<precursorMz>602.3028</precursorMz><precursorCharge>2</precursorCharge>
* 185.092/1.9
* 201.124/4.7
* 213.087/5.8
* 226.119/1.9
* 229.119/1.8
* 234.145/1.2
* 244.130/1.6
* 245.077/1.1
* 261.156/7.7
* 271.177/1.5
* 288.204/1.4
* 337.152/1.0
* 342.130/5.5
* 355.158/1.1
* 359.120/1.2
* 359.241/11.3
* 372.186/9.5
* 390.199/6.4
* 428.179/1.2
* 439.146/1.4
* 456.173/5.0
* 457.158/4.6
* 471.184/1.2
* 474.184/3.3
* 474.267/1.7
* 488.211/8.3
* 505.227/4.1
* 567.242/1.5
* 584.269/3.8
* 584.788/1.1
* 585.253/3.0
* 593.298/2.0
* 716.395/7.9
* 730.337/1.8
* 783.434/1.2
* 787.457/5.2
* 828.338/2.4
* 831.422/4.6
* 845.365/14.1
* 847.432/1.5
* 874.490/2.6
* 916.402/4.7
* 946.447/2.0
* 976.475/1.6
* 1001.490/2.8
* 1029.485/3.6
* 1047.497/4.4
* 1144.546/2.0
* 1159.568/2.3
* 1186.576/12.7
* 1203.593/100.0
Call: RTDDLEDALR (near certain, 99%)
Molecular formula: C48H82N16O20 | Theoretical neutral mass: 1202.5891 Da | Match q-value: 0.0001 | Protein match: Translation initiation factor eIF2B subunit alpha (GCN3, P14741) | Protein positions: 259-268 | Taxon: Saccharomyces cerevisiae | Order not fixed by the main ion series: L5-E6
Fragment matches: y_2-NH3 271.177, y_2 288.204, y_3 359.241, b_4-NH3 471.184, y_4 474.267, b_4 488.211, b_5-NH3 584.269, precursor-H2O++ 593.298, y_6 716.395, b_6 730.337, b_7-NH3 828.338, y_7 831.422, b_7 845.365, b_8 916.402, y_8 946.447, a_9 1001.490, b_9 1029.485, y_9 1047.497, precursor 1203.593

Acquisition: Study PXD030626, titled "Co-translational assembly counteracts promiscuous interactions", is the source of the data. The specimen is from Saccharomyces cerevisiae. Recorded for this sample: material: affinity pull-down eluate. Digestion was done with trypsin. The instrument in this experiment was Orbitrap Fusion Lumos. Fragment m/z values are singly charged equivalents where a charge could be assigned, and as recorded otherwise.